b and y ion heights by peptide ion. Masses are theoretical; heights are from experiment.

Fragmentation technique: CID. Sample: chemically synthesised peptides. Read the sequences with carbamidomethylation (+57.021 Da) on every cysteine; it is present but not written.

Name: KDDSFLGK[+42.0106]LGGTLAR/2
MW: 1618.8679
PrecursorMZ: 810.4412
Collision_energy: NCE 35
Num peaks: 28
244.129 30 b(2)
246.156 10 y(2)
359.240 120 y(3)
429.264 10 y(8)^2+
446.188 20 b(4)
460.288 30 y(4)
517.309 100 y(5)
574.331 509 y(6)
587.851 10 y(11)^2+
593.257 70 b(5)
687.415 509 y(7)
688.880 160 y(13)^2+
706.341 240 b(6)
746.394 30 y(14)^2+
763.362 70 b(7)
857.520 150 y(8)
914.542 999 y(9)
933.468 220 b(8)
1027.626 450 y(10)
1046.552 270 b(9)
1103.573 60 b(10)
1160.595 30 b(11)
1174.694 150 y(11)
1261.726 340 y(12)
1374.726 30 b(13)
1376.753 150 y(13)
1445.763 70 b(14)
1491.780 180 y(14)

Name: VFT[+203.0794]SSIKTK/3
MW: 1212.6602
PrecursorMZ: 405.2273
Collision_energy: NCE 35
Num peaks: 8
247.144 180 b(2)
248.160 30 y(2)
332.205 10 y(6)^2+
484.269 999 y(7)^2+
489.340 20 y(4)
557.803 140 y(8)^2+
576.372 10 y(5)
663.404 10 y(6)

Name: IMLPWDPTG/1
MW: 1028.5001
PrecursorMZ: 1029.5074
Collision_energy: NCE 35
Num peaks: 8
389.167 30 y(4)
641.348 40 b(5)
672.299 999 y(6)
756.375 589 b(6)
785.383 470 y(7)
853.428 20 b(7)
916.423 20 y(8)
954.475 90 b(8)

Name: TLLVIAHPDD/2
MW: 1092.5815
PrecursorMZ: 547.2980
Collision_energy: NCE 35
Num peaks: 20
215.139 460 b(2)
249.072 170 y(2)
328.223 380 b(3)
346.124 390 y(3)
374.739 80 b(7)^2+
423.266 60 b(8)^2+
427.292 480 b(4)
440.232 150 y(8)^2+
480.779 729 b(9)^2+
483.183 220 y(4)
496.774 140 y(9)^2+
540.376 140 b(5)
554.221 150 y(5)
611.413 150 b(6)
667.305 739 y(6)
748.472 350 b(7)
766.373 669 y(7)
845.524 170 b(8)
879.457 999 y(8)
960.551 50 b(9)

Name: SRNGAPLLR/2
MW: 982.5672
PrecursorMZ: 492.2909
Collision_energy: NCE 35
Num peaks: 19
175.119 654 y(1)
244.140 254 b(2)
285.192 18 y(5)^2+
288.203 109 y(2)
292.151 91 b(6)^2+
348.693 54 b(7)^2+
358.183 164 b(3)
401.287 127 y(3)
405.235 73 b(8)^2+
415.205 73 b(4)
448.775 127 y(8)^2+
486.242 345 b(5)
498.340 563 y(4)
569.377 127 y(5)
583.295 54 b(6)
626.398 490 y(6)
696.379 690 b(7)
740.441 999 y(7)
809.463 908 b(8)

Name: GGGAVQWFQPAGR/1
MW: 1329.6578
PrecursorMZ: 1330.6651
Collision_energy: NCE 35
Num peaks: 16
400.230 569 y(4)
470.236 120 b(6)
528.289 260 y(5)
656.315 589 b(7)
675.357 420 y(6)
803.383 659 b(8)
861.437 809 y(7)
931.442 879 b(9)
989.495 470 y(8)
1028.495 200 b(10)
1088.564 290 y(9)
1099.532 250 b(11)
1156.553 360 b(12)
1159.601 300 y(10)
1216.622 999 y(11)
1273.644 270 y(12)

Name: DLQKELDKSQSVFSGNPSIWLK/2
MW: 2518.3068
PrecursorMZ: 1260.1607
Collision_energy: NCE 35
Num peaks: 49
357.177 10 b(3)
446.276 210 y(3)
485.272 40 b(4)
559.360 60 y(4)
614.314 230 b(5)
624.343 10 y(11)^2+
646.392 30 y(5)
667.859 30 y(12)^2+
686.359 30 b(12)^2+
727.398 230 b(6)
743.445 559 y(6)
775.404 10 y(14)^2+
831.920 20 b(15)^2+
839.452 20 y(15)^2+
842.425 719 b(7)
857.488 80 y(7)
888.942 20 b(16)^2+
896.965 40 y(16)^2+
914.509 230 y(8)
937.468 40 b(17)^2+
953.507 40 y(17)^2+
970.520 270 b(8)
980.984 30 b(18)^2+
1001.541 410 y(9)
1018.028 50 y(18)^2+
1037.526 50 b(19)^2+
1057.552 130 b(9)
1082.076 210 y(19)^2+
1130.566 170 b(20)^2+
1146.105 70 y(20)^2+
1148.610 779 y(10)
1185.611 300 b(10)
1187.108 310 b(21)^2+
1202.647 500 y(21)^2+
1247.678 110 y(11)
1272.643 60 b(11)
1334.710 420 y(12)
1371.711 480 b(12)
1462.769 160 y(13)
1518.780 320 b(13)
1549.801 709 y(14)
1605.812 190 b(14)
1662.833 100 b(15)
1677.896 999 y(15)
1776.876 539 b(16)
1792.923 250 y(16)
1873.929 20 b(17)
1906.007 190 y(17)
1960.961 40 b(18)

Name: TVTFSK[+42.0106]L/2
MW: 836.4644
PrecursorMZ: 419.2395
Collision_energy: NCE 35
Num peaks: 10
132.102 250 y(1)
201.123 420 b(2)
302.171 300 b(3)
353.692 260 b(6)^2+
368.716 20 y(6)^2+
389.239 260 y(3)
449.239 100 b(4)
536.271 180 b(5)
637.356 969 y(5)
706.377 999 b(6)